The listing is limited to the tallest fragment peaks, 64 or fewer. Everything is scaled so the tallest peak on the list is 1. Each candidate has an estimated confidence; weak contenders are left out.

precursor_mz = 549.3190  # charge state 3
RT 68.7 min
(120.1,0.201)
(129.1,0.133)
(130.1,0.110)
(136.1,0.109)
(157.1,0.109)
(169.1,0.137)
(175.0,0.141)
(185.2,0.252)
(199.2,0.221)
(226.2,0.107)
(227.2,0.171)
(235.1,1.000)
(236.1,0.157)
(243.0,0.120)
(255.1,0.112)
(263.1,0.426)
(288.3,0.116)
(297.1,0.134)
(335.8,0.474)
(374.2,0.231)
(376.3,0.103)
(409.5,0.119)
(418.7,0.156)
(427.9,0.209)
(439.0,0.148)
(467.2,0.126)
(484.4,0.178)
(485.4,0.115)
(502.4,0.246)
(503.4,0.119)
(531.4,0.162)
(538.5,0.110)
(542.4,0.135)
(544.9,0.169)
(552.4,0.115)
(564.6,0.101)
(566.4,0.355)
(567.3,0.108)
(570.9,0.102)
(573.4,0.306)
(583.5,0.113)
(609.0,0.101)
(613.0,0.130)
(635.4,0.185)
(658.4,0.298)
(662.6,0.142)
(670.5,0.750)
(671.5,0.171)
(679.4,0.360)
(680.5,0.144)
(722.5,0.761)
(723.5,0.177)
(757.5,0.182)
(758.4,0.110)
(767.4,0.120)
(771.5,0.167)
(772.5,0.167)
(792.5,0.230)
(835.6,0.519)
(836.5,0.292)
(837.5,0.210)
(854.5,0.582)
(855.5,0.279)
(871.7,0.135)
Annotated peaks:
| m/z | ion |
|---|---|
| 335.8 | y(7)++ |
| 374.2 | y(4)+ |
| 427.9 | y(9)++ |
| 467.2 | b(5)+ |
| 484.4 | y(10)++ |
| 502.4 | y(5)+ |
| 566.4 | b(6)+ |
| 567.3 | b(6)+ isotope |
| 573.4 | y(6)+ |
| 670.5 | y(7)+ |
| 671.5 | y(7)+ isotope |
| 679.4 | b(7)+ |
| 680.5 | b(7)+ isotope |
| 757.5 | y(8)+ |
| 758.4 | y(8)+ isotope |
| 792.5 | b(8)+ |
| 854.5 | y(9)+ |
| 855.5 | y(9)+ isotope |
Assignment: IGPAQVLLPSPAQAAGR
Reliability: almost certain
Monoisotopic mass: 1644.9311 Da
Precursor mass error: +2.4 ppm
Matched intensity: 36%
Bond coverage: 9 of 16
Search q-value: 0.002
Residues whose order the peaks leave open: I1-Q5, A14-R17

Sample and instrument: Organism(s): Toxoplasma gondii. Digestion enzyme: trypsin. Spectra from Orbitrap Eclipse. Expect fragment mass errors of up to 0.5 m/z.